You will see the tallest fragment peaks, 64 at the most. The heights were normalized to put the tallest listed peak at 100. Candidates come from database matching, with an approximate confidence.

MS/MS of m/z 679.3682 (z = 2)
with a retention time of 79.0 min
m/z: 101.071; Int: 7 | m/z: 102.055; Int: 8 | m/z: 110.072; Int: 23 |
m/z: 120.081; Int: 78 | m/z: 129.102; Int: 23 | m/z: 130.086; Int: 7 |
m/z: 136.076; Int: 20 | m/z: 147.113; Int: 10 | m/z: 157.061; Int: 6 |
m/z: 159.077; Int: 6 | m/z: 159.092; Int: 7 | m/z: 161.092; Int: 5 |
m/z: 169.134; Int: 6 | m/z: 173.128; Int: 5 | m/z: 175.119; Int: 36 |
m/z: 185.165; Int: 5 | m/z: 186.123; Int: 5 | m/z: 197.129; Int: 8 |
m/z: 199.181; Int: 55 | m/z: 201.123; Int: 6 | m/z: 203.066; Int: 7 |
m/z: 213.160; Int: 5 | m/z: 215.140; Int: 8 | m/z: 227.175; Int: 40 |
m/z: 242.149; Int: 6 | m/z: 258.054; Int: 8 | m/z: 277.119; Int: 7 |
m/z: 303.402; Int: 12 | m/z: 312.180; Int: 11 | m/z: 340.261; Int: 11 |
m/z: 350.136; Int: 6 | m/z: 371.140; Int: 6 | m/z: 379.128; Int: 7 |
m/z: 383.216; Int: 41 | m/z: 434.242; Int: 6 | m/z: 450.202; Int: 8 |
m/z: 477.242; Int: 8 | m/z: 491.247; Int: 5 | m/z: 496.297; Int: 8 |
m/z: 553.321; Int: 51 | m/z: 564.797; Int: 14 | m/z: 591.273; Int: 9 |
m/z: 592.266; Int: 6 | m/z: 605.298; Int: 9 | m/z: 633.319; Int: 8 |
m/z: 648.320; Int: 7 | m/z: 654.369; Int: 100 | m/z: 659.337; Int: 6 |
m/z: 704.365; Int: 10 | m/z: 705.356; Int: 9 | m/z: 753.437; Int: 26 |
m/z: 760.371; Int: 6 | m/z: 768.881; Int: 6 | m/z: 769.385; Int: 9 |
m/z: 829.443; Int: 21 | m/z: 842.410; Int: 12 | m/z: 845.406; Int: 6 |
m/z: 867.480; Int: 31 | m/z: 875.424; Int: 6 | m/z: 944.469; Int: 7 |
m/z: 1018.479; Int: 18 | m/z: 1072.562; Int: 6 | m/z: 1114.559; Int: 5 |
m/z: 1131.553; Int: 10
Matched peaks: 110.072 = imm H, 159.077 = internal TG, 173.128 = internal VT-CO, 175.119 = y1, 199.181 = a2, 201.123 = internal VT, 227.175 = b2, 242.149 = internal GIA, 312.180 = y2, 340.261 = b3, 379.128 = internal IC[Trioxidation]N, 383.216 = y3, 434.242 = y8^2+, 491.247 = b4, 496.297 = y4, 553.321 = y5, 605.298 = b5, 654.369 = y6, 704.365 = b6, 753.437 = y7, 845.406 = b8-NH3, 867.480 = y8, 1018.479 = y9, 1131.553 = y10
Likeliest peptide: LIIC[Trioxidation]NVTGIAHR (high, 90%)
Theoretical neutral mass: 1356.7184 Da | Error: +2.6 ppm | Source protein: Transcription elongation factor SPT6 (SUPT6H, Q7KZ85) | Species: Homo sapiens | Observed mass: 1356.722 Da | Residues the ladder does not order: none

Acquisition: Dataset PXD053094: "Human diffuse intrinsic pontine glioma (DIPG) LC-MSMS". The sample derives from Homo sapiens. Sample conditions: material: anti-Flag immunoprecipitate from whole-cell lysate; extract: Flag affinity pull-down, SDS-PAGE gel bands. The proteins underwent trypsin digestion. Tandem mass spectra were obtained on Q Exactive HF by means of HCD fragmentation.